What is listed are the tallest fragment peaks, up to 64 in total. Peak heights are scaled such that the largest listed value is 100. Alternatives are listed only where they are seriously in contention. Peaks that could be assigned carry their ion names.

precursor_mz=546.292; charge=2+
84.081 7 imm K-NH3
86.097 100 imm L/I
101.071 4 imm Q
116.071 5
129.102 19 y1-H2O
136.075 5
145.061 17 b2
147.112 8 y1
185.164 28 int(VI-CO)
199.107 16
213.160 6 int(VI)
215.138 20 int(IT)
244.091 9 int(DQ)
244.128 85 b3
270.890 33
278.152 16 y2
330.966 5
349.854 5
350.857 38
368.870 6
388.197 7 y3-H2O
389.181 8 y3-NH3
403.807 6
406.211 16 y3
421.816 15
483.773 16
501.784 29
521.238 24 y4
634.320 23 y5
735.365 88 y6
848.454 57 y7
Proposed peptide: SGVITLDQMK
Reliability: 99%
Alternatives: none in contention
Molecular formula: C46H82N12O16S; Intensity explained: 75%; Backbone bonds with an ion: 8 of 9; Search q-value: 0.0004

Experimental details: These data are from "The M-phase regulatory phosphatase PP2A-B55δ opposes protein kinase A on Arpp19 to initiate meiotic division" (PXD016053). Sample organism: Xenopus laevis. Enzymatic digestion was performed using trypsin. Measurements were performed with Q Exactive Plus as the instrument.